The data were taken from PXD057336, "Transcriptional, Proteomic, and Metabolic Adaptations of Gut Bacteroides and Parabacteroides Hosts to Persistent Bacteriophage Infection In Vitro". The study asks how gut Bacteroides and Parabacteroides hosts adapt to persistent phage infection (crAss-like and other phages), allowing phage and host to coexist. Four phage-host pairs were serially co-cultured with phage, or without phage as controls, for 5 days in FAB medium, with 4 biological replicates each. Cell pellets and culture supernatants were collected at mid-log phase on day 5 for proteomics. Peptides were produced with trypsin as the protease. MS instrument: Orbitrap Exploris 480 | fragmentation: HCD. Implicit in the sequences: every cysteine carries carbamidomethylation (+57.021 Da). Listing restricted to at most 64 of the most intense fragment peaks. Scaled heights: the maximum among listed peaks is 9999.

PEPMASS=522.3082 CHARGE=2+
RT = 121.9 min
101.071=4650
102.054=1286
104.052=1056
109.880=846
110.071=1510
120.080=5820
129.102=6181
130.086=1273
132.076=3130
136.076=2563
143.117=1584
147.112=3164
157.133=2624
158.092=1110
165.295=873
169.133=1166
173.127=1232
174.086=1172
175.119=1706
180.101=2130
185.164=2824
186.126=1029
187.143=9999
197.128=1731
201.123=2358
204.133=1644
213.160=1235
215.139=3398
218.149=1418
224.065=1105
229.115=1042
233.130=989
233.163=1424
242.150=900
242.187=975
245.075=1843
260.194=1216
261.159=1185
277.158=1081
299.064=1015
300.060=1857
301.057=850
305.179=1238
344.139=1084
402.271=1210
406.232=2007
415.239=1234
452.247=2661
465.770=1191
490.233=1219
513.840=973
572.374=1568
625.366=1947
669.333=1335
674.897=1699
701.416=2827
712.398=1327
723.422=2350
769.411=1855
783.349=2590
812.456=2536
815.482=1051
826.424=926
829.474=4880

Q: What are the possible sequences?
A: TLQEGIALAK (very strong, 99%)

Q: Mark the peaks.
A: immonium Q (101.07) | immonium E (102.05) | y1-18 (129.10) | y1-17 (130.09) | y1 (147.11) | a2 (187.14) | b2-18 (197.13) | y2-17 (201.12) | b2 (215.14) | y2 (218.15) | internal-GIA (242.15) | y4 (402.27) | y8-18^2 (406.23) | y8^2 (415.24) | y6 (572.37) | y7 (701.42) | y8-17 (812.46) | y8 (829.47)

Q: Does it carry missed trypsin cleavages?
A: No missed sites.